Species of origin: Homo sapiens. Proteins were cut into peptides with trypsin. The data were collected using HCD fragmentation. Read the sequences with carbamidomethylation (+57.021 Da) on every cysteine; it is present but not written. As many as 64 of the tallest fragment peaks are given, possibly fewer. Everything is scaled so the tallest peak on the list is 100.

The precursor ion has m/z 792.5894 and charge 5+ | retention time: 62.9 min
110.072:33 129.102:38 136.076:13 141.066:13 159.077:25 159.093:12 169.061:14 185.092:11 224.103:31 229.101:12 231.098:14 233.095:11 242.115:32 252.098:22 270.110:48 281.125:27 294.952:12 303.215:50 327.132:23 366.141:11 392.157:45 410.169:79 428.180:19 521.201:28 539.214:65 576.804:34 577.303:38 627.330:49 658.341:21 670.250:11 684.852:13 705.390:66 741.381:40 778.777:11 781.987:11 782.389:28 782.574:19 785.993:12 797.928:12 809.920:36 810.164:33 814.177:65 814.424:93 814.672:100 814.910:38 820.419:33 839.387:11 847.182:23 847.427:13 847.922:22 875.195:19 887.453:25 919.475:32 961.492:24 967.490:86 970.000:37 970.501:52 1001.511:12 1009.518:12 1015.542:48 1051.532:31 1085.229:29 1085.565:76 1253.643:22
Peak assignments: y2+ +RK = 303.215, y6+ = 705.390, y7+ +D = 820.419, y8+ +F = 967.490, y11+ +GTK = 1253.643, y11++ = 627.330, y12++ +D = 684.852, y13++ +L = 741.381, y14++ +L = 797.928, y16++ +GW = 919.475, y17++ +T = 970.000, y18++ +Y = 1051.532, y28+++ = 1085.229, y1-H2O+ = 129.102, y17-NH3++ = 961.492, b2-H2O+ = 169.061, b3-H2O+ = 270.110, b4-H2O+ = 327.132, b5-H2O+ = 428.180, a2+ = 159.077, imm. H = 110.072, imm. Y = 136.076, imm. W = 159.093, y17++ iso1 = 970.501, y28+++ iso1 = 1085.565
Likeliest peptide: EGTGTEMPMIGDRVFVHYTGWLLDGTKFDSSLDRK (strong, 90%)
Molecular formula: C175H268N46O55S2 | Calculated mass: 3957.9030 Da | Error: +1.9 ppm | Intensity explained: 43% | Bonds covered: 12 of 34 | From protein: Peptidyl-prolyl cis-trans isomerase FKBP4 (FKBP4, Q02790) | Protein positions: 40-74 | Protein's organism: Homo sapiens | Stretches of unproven order: E1-M7, P8-H17, G20-W21, G25-K27, S30-D33, R34-K35